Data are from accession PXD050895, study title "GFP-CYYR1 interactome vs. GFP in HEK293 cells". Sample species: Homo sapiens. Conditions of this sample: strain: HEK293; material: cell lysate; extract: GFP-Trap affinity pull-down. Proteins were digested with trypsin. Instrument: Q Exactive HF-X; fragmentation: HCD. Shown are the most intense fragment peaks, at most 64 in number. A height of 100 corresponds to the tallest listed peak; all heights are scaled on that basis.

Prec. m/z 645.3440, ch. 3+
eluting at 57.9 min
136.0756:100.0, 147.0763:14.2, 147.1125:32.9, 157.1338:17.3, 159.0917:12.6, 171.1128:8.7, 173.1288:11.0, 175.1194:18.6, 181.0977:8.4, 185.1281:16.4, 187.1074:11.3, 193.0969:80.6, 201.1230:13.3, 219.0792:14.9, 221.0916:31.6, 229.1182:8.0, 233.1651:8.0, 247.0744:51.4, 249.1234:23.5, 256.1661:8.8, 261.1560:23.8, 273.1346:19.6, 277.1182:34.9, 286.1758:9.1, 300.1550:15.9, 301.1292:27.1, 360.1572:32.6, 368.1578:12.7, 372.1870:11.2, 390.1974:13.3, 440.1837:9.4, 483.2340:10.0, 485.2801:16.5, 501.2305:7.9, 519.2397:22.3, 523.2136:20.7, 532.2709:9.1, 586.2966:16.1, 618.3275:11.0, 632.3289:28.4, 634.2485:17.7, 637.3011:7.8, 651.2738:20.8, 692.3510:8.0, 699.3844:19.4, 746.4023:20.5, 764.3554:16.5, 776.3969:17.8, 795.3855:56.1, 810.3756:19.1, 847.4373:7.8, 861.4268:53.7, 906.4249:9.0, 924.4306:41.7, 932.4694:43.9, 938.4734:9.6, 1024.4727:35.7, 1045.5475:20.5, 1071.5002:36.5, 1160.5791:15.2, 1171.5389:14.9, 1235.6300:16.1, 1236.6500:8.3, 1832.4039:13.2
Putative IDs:
  HYSVVLPTVSHSGFLYK | 90%
PTMs: none | Elemental formula: C92H136N22O24 | Monoisotopic mass: 1933.0098 Da | Precursor error: +0.2 ppm | Bonds covered: 5 of 16 | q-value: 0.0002 | Protein: Arf-GAP with Rho-GAP domain, ANK repeat and PH domain-containing protein 1 (ARAP1, Q96P48) | Organism: Homo sapiens | Measured neutral mass: 1933.010 Da
Fragment assignments:
136.0756,imm(Y)
147.0763,y(2)-NH3^2+
147.1125,y(1)
273.1346,a(2)
301.1292,b(2)
586.2966,b(5)
618.3275,y(11)^2+
699.3844,b(6)
938.4734,y(8)
1235.6300,y(11)
Likely co-fragmented peptide: YYRPTEVDFLQGDCTK/3 at m/z 645.64, with b(3) 483.2340, y(5) 523.2136, y(6) 651.2738, y(7) 764.3554, b(6) 810.3756, b(8) 1024.4727, b(9) 1171.5389